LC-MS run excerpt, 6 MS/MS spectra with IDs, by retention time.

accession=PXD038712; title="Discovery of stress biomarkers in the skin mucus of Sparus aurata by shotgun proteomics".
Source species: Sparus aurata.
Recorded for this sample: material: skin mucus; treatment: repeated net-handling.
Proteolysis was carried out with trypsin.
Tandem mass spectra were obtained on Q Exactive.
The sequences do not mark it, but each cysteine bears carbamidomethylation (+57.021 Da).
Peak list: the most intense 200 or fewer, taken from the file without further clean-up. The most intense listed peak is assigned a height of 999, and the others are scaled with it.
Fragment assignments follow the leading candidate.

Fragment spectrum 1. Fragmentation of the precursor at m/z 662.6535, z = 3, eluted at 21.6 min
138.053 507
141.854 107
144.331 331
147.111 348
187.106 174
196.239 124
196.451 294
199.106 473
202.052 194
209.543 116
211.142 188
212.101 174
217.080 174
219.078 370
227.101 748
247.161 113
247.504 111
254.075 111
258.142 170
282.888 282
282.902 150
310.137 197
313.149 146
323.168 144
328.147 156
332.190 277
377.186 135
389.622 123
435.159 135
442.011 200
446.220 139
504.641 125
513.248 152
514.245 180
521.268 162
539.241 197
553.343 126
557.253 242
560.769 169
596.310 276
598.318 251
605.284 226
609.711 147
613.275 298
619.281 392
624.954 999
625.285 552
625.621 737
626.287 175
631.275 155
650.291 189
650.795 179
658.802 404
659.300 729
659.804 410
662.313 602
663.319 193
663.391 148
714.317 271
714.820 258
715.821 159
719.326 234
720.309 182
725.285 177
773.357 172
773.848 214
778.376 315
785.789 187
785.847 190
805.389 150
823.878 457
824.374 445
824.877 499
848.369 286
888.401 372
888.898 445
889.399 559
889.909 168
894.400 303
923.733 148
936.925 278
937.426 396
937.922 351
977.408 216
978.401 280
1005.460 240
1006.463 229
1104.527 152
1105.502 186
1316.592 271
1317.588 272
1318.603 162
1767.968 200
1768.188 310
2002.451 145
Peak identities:
y1 +K: 147.111
y3 +GQ: 332.190
y6 +GSE: 605.284
y7 +N: 719.326
y8 +E: 848.369
y9 +E: 977.408
y10 +K: 1105.502
y12 +PN: 1316.592
y12^2: 658.802
y14^2 +TQ: 773.357
y15^2 +T: 823.878
y16^2 +E: 888.401
y17^2 +P: 936.925
y17^3: 624.954
b2 +LP: 211.142
y2-NH3: 258.142
y12-NH3^2: 650.291
y13-NH3^2: 714.317
int PET-H2O: 310.137
int PET: 328.147
int PETTQ: 557.253
y17^3+i: 625.285
y17^3+2i: 625.621
y12-NH3^2+i: 650.795
y13-NH3^2+i: 714.820
y15^2+i: 824.374
y15^2+2i: 824.877
y16^2+i: 888.898
y16^2+2i: 889.399
y16^2+3i: 889.909
y17^2+i: 937.426
y17^2+2i: 937.922
y12+i: 1317.588
y12+2i: 1318.603
Suggested sequence: LPETTQPNKEENGSEGQK (0.99)
Molecular formula: C81H132N24O34; Explained intensity: 44%; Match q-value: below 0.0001; Source protein: Family with sequence similarity 83 member Hb (fam83hb, A0A671UF93); Residues: 920-937; Organism: Sparus aurata; Residues the ladder does not order: T5-Q6, P7-N8, G13-E15, G16-Q17

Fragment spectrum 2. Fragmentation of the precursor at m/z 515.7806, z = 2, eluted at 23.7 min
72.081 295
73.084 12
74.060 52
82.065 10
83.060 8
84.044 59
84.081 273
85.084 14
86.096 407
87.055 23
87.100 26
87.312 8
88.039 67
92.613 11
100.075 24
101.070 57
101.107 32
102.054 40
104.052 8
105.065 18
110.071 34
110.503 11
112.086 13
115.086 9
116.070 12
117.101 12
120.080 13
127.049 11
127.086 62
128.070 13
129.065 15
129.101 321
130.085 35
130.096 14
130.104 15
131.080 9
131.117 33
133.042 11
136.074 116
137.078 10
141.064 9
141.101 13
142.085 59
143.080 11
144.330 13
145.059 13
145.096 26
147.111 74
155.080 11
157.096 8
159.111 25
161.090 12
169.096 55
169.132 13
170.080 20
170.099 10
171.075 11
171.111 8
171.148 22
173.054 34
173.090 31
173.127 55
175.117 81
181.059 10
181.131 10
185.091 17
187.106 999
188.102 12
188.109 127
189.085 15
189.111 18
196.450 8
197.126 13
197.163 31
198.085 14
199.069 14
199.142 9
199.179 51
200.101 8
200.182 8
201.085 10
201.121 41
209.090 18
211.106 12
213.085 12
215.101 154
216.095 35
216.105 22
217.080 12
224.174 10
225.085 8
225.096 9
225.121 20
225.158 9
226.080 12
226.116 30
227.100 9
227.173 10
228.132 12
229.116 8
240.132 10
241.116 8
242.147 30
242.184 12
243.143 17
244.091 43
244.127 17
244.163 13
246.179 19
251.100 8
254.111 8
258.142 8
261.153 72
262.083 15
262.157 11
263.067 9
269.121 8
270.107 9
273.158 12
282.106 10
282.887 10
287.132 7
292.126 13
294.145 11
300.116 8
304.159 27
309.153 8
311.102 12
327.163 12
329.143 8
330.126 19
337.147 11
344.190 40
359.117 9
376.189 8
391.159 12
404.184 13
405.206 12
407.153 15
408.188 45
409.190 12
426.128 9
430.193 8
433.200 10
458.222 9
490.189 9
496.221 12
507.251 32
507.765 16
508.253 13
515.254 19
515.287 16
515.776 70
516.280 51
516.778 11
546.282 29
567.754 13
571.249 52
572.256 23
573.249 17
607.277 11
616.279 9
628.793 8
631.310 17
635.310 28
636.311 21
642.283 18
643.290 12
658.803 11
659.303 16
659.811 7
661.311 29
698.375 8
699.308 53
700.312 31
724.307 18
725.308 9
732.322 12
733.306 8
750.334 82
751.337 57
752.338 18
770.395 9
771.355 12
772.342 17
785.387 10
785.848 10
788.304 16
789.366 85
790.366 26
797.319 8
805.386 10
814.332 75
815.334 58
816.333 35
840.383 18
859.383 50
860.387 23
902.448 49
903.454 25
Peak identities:
y1 +R: 175.117
y2 +E: 304.159
y3 +E: 433.200
y4 +I: 546.282
y5 +D: 661.311
y6 +Q: 789.366
y7 +I: 902.448
b2 +KI: 242.184
y2-NH3: 287.132
y6-H2O: 771.355
y6-NH3: 772.342
b2-H2O: 224.174
b2-NH3: 225.158
a1: 101.107
precursor^2: 515.776
immonium E-H2O: 84.044
immonium K-NH3: 84.081
immonium L/I: 86.096
immonium D: 88.039
immonium Q: 101.070
immonium E: 102.054
immonium R-NH3: 112.086
immonium K-NH3+i: 85.084
immonium L/I+i: 87.100
precursor^2+i: 516.280
precursor^2+2i: 516.778
y6+i: 790.366
y7+i: 903.454
Suggested sequence: KIQDIEER (0.90)
Molecular formula: C43H75N13O16; Explained intensity: 23%; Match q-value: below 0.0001; Residues the ladder does not order: none
Looks chimeric with: DVDGAYM(ox)NK, charge 2, m/z 514.72; its peaks: y1 147.111, b2 215.101, y2 261.153, b3 330.126, y3 408.188, y4 571.249, y5 642.283, y6 699.308, y7 814.332

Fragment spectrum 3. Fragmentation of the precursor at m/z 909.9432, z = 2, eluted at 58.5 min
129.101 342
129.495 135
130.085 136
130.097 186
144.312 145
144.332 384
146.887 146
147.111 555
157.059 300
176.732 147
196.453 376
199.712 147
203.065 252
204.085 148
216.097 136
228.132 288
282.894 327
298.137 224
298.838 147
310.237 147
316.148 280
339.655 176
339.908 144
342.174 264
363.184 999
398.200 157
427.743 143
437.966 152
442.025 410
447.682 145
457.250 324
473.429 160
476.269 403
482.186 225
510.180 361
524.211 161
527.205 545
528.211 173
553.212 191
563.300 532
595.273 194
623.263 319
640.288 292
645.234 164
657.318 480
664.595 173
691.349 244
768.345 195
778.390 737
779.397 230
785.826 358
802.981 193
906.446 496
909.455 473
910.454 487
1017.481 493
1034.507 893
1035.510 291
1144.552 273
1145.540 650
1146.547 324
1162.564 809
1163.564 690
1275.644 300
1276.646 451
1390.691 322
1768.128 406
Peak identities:
y1 +K: 147.111
y3 +SE: 363.184
y4 +L: 476.269
y5 +S: 563.300
y6 +Q: 691.349
y7 +S: 778.390
y8 +Q: 906.446
y9 +Q: 1034.507
y10 +Q: 1162.564
y11 +L: 1275.644
b2 +SD: 203.065
b3 +L: 316.148
b6 +NNL: 657.318
y1-H2O: 129.101
y1-NH3: 130.085
y9-NH3: 1017.481
y10-H2O: 1144.552
y10-NH3: 1145.540
b3-H2O: 298.137
b5-NH3: 527.205
b6-NH3: 640.288
b7-NH3: 768.345
int QS: 216.097
int LN: 228.132
int LNN: 342.174
b5-NH3+i: 528.211
y7+i: 779.397
y9+i: 1035.510
y10-NH3+i: 1146.547
y10+i: 1163.564
y11+i: 1276.646
Suggested sequence: SDLNNLQQQSQSLSEK (0.99)
Molecular formula: C73H123N23O31; Explained intensity: 60%; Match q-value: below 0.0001; Source protein: Early endosome antigen 1 (EEA1, A0A671X967); Residues: 284-299; Organism: Sparus aurata; Residues the ladder does not order: S1-D2, S14-E15

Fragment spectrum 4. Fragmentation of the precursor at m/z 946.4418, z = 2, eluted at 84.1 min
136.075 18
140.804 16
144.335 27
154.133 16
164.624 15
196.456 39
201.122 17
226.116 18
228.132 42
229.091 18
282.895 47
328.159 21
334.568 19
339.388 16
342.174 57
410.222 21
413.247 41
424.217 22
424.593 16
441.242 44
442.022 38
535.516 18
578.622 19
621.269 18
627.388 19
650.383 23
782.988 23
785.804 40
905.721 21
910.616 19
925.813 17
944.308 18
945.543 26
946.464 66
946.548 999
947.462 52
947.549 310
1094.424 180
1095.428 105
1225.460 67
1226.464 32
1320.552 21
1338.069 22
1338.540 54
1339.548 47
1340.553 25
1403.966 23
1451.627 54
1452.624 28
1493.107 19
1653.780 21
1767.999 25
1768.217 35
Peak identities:
y5: 621.269
y9: 1094.424
y10 +M: 1225.460
y11 +L: 1338.540
y12 +I: 1451.627
b2 +IN: 228.132
b3 +N: 342.174
b4 +V: 441.242
b4-NH3: 424.217
b6-NH3: 650.383
a4: 413.247
int NN: 229.091
int NNV: 328.159
y9+i: 1095.428
y10+i: 1226.464
y11+i: 1339.548
y11+2i: 1340.553
y12+i: 1452.624
Suggested sequence: INNVILMPCSEEESEK (0.90)
Molecular formula: C78H130N20O30S2; Explained intensity: 29%; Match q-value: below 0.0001; Source protein: Matrin-type domain-containing protein (LOC115580872, A0A671XJJ4); Residues: 659-674; Organism: Sparus aurata; Residues the ladder does not order: I1-N2, P8-E11, E12-K16

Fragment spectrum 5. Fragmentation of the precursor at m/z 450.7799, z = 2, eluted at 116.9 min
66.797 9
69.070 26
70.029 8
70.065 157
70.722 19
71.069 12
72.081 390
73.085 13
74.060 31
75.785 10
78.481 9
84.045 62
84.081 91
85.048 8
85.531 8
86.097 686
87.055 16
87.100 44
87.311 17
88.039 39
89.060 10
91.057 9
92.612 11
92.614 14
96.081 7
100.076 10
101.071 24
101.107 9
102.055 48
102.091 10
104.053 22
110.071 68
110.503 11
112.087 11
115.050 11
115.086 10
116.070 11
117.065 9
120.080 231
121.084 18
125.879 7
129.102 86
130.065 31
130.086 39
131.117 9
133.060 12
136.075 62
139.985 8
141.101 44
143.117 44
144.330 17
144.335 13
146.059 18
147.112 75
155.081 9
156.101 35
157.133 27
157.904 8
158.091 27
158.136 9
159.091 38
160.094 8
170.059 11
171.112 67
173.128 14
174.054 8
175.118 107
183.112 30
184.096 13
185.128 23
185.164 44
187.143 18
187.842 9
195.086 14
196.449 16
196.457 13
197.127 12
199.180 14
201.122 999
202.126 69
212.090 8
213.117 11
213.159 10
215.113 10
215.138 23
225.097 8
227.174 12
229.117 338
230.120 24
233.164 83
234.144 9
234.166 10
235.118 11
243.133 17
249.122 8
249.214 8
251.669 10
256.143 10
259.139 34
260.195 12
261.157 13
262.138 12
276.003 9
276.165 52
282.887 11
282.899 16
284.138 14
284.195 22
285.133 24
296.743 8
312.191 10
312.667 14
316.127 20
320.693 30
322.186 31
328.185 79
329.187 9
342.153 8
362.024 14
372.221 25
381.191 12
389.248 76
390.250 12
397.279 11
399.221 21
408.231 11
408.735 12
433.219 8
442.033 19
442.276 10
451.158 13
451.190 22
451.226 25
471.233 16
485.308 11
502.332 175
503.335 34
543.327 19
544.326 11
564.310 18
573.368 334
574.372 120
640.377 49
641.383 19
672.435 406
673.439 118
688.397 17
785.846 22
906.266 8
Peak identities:
y1 +R: 175.118
y2 +T: 276.165
y3 +L: 389.248
y4 +L: 502.332
y4^2: 251.669
y5 +A: 573.368
y6 +V: 672.435
b2 +DI: 229.117
b3 +V: 328.185
b4 +A: 399.221
y1-NH3: 158.091
y2-NH3: 259.139
y3-NH3: 372.221
y4-NH3: 485.308
a1: 88.039
a2: 201.122
int VA-CO: 143.117
int AL-CO: 157.133
int VA: 171.112
int AL: 185.128
int IV-CO: 185.164
int LT-CO: 187.143
int LT-H2O: 197.127
int LL-CO: 199.180
int IV: 213.159
int LT: 215.138
int LL: 227.174
int IVA: 284.195
int IVAL: 397.279
immonium V: 72.081
immonium T: 74.060
immonium L/I: 86.097
immonium R-NH3: 112.087
immonium V+i: 73.085
immonium L/I+i: 87.100
a2+i: 202.126
b2+i: 230.120
b3+i: 329.187
y3+i: 390.250
y4+i: 503.335
y5+i: 574.372
y6+i: 673.439
Suggested sequence: DIVALLTR (0.99)
Molecular formula: C40H73N11O12; Explained intensity: 66%; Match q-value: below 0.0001; Source protein: DNA topoisomerase 2 (TOP2B, A0A671W9N2); Residues: 243-250; Organism: Sparus aurata; Residues the ladder does not order: D1-I2

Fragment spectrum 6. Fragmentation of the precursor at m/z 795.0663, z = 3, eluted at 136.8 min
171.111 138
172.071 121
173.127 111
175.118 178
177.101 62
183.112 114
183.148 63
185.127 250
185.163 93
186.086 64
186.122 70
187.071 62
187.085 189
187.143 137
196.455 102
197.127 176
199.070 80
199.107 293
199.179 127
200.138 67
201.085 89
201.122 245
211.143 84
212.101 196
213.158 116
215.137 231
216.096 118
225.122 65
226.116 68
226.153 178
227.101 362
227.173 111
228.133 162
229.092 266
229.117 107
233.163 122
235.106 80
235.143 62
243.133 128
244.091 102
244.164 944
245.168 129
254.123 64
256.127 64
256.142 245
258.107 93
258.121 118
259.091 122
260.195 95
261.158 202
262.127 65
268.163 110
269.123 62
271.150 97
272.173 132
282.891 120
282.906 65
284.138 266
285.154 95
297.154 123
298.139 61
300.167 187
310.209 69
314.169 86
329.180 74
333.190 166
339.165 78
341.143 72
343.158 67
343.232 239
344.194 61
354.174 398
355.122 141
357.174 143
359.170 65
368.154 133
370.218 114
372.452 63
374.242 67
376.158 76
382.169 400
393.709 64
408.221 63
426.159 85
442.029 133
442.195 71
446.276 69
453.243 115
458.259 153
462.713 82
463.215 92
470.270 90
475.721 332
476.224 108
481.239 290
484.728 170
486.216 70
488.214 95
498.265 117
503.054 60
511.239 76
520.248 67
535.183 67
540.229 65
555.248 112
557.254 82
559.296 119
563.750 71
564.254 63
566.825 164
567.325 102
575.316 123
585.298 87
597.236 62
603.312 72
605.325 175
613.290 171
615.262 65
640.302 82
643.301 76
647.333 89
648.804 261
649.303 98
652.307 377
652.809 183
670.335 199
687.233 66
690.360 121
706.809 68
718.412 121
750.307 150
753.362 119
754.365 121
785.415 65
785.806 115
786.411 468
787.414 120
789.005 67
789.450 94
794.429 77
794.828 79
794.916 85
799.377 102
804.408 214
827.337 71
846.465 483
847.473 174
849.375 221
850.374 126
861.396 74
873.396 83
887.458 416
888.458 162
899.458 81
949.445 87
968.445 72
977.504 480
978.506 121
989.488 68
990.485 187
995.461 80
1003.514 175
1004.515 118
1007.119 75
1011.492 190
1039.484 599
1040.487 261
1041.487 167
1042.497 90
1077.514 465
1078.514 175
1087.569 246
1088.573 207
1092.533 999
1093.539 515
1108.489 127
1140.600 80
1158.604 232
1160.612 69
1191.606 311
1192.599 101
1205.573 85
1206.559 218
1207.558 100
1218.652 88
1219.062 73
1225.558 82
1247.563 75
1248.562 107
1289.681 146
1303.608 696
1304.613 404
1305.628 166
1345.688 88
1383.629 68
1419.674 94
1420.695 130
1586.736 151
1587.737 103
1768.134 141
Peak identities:
y2 +WK: 333.190
y3 +L: 446.276
y4 +E: 575.316
y6 +PN: 786.411
y6^2: 393.709
y7 +T: 887.458
y9 +SL: 1087.569
y10 +A: 1158.604
b2 +NR: 271.150
b3 +V: 370.218
b8: 753.362
b10 +NT: 968.445
b10^2: 484.728
b11 +A: 1039.484
b11^2: 520.248
b12 +W: 1225.558
b12^2: 613.290
b13^2 +A: 648.804
b14 +S: 1383.629
y10-H2O: 1140.600
b2-NH3: 254.123
b3-NH3^2: 177.101
b10-H2O^2: 475.721
b11-H2O^2: 511.239
a11: 1011.492
b10-H2O^2+i: 476.224
b13^2+i: 649.303
y6+i: 787.414
y7+i: 888.458
b11+i: 1040.487
b11+2i: 1041.487
b11+3i: 1042.497
y9+i: 1088.573
Suggested sequence: NRVPGGGDNTAWASLTPNELWK (0.99)
Molecular formula: C105H159N31O33; Explained intensity: 19%; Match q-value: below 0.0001; Source protein: Clustered mitochondria protein homolog (CLUH, A0A671XM97); Residues: 986-1007; Organism: Sparus aurata; Residues the ladder does not order: N1-R2, P4-D8, N9-T10, P17-N18, W21-K22
Looks chimeric with: AIEENLEPWPESWNTEEALK, charge 3, m/z 795.71; its peaks: b2 185.127, y2 260.195, b3 314.169, b5 557.254, b6 670.335, y6 690.360, b7 799.377, y7 804.408, y8 990.485, y9 1077.514, y10 1206.559, y11 1303.608, y13 1586.736